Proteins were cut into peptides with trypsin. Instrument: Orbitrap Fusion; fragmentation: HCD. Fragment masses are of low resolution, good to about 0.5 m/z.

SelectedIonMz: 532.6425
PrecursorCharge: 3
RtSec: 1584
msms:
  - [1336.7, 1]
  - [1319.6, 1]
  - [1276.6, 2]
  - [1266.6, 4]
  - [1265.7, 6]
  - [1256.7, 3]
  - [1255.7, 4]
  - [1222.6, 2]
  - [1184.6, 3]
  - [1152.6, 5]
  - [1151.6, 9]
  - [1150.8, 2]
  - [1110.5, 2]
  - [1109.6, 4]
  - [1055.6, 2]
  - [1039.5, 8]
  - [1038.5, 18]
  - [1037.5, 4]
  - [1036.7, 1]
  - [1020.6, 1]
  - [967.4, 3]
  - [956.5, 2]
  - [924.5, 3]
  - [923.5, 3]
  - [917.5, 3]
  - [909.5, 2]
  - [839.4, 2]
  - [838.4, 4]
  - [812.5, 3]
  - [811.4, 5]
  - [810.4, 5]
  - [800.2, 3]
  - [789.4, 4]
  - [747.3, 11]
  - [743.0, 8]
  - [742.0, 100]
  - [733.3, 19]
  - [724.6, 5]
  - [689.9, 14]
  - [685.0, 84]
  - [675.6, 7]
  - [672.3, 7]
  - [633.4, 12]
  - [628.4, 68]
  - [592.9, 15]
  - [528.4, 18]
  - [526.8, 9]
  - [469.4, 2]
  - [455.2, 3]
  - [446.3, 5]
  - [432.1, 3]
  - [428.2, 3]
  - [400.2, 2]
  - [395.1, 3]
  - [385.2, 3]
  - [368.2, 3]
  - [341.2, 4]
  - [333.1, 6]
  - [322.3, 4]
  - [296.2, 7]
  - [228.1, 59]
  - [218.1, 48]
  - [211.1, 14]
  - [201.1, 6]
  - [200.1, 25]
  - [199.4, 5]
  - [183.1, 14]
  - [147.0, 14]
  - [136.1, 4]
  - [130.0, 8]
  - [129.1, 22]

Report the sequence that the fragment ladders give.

The precursor sits at m/z 532.6425 with charge 3+, so the neutral mass is 1594.906 Da.

The y-ion series, read from the C-terminus, with a start of 19.018 (water plus a proton):
y1 147.0: +128.0 = K/Q
y2 218.1: +71.1 = A
y3 333.1: +115.0 = D
y4 446.3: +113.2 = L/I
y6 672.3: +226.0 = possibly E + P, or L/I + L/I
y7 800.2: +127.9 = K/Q
y8 956.5: +156.3 = R
y9 1055.6: +99.1 = V
y10 1184.6: +129.0 = E
y11 1255.7: +71.1 = A
Interval from the last y ion to the full peptide (MH+): 340.2 = residues left unassigned

b series, read from the N-terminus, beginning at a proton (1.007):
b2 228.1: +227.1 = possibly A + R, or K/Q + V, or L/I + N
b3 341.2: +113.1 = L/I
b? 1150.8: +809.6 = residues left unassigned

These singly charged ions give only part of the sequence: <gap 227.1>LAEVR(K/Q)<gap 226.0>LDA(K/Q). L stands for leucine or isoleucine, which have the same mass.

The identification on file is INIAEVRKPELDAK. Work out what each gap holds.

- IN: calculated 227.127, observed 227.1
- PE: calculated 226.095, observed 226.0
Total: 1594.904 Da calculated, 1594.906 Da from the precursor.

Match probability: 99%
Interpreted peaks: 147.0 (y1), 218.1 (y2), 333.1 (y3), 446.3 (y4), 672.3 (y6), 800.2 (y7), 956.5 (y8), 1055.6 (y9), 528.4 (y9²⁺), 1184.6 (y10), 592.9 (y10²⁺), 1255.7 (y11), 628.4 (y11²⁺), 685.0 (y12²⁺), 742.0 (y13²⁺), 228.1 (b2), 341.2 (b3), 1150.8 (b10), 689.9 (b12²⁺), 129.1 (y1-H2O), 428.2 (y4-H2O), 1037.5 (y9-H2O), 1038.5 (y9-NH3), 211.1 (b2-NH3), 395.1 (b4-NH3), 200.1 (a2 or y2-H2O), 733.3 (y13-H2O²⁺ or y13-NH3²⁺), 526.8 (precursor-H2O³⁺), 1039.5 (y9-NH3 isotope), 1256.7 (y11 isotope)